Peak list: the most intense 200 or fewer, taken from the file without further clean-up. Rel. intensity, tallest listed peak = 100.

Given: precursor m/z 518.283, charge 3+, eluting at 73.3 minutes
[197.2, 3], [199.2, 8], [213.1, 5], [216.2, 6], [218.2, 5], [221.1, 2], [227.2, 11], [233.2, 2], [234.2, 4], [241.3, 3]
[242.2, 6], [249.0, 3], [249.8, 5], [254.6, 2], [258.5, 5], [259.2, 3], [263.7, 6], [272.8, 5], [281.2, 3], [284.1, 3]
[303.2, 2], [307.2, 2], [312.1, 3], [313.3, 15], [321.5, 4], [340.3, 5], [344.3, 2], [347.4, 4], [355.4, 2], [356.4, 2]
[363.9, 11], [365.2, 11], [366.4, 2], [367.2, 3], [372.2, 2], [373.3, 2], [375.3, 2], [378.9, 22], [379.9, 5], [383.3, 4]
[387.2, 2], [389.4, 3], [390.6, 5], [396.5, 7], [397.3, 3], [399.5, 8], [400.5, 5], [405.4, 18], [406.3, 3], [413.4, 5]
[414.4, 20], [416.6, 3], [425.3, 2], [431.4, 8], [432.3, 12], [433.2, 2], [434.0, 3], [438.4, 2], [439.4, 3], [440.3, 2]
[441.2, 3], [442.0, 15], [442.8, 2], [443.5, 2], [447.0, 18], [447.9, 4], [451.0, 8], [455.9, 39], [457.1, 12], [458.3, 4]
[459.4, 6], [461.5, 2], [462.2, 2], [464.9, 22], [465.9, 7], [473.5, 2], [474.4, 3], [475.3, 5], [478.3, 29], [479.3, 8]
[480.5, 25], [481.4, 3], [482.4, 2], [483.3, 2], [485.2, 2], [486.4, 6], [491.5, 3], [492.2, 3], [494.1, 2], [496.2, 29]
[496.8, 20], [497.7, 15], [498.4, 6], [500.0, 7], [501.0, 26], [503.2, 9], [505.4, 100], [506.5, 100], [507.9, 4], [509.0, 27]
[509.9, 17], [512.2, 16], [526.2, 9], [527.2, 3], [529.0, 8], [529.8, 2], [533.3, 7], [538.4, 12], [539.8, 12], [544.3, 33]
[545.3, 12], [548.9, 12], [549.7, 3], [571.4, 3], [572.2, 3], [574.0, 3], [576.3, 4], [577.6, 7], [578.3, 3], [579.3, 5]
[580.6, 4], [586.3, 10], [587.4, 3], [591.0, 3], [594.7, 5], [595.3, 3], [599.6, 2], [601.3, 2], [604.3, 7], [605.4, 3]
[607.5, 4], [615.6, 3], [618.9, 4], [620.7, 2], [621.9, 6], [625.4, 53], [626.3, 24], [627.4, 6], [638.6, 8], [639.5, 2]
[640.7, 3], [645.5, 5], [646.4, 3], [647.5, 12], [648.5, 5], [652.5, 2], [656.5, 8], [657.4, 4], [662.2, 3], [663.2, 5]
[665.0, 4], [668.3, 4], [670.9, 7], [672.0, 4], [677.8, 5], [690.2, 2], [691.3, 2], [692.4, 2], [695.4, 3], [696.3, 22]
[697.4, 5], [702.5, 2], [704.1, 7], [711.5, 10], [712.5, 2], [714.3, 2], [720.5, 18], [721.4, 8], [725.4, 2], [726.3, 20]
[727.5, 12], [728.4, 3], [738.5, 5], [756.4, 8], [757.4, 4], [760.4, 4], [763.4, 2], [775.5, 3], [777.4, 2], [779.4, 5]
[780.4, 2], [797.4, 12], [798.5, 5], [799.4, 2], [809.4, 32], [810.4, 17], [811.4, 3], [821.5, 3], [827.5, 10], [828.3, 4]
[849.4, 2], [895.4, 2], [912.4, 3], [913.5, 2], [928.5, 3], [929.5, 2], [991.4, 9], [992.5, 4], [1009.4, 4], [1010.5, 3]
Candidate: IKNTSPDATFIFAK (0.99)
PTMs: none
Monoisotopic mass: 1551.8297 Da
Matched intensity: 38%
Bonds covered: 10 of 13
Residues the ladder does not order: N3-T4, F12-K14
Identified fragments: y3 at 365.2, y4 at 478.3, y5 at 625.4, y5^2 at 313.3, y6 at 726.3, y6^2 at 363.9, y7 at 797.4, y7^2 at 399.5, y8 at 912.4, y9^2 at 505.4, y10^2 at 548.9, y13^2 at 720.5, b2 at 242.2, b5 at 544.3, b7 at 756.4, b7^2 at 378.9, b8 at 827.5, b8^2 at 414.4, b9 at 928.5, b9^2 at 464.9, b10^2 at 538.4, b5-H2O at 526.2, b8-H2O at 809.4, b9-H2O^2 at 455.9, y3+i at 366.4, y4+i at 479.3, b5+i at 545.3, y5+i at 626.3, y6+i at 727.5, b7+i at 757.4, y7+i at 798.5, b8-H2O+i at 810.4, b8+i at 828.3, y8+i at 913.5, b9+i at 929.5

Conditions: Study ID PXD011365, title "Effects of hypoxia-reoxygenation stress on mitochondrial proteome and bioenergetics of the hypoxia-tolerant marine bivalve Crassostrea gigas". Species: Magallana gigas. Conditions of this sample: material: gill mitochondria; extract: phosphoprotein-enriched mitochondrial proteins. The peptides come from proteins digested with trypsin. The method of fragmentation was CID. Fragments were measured at unit resolution, so match them within 0.5 m/z.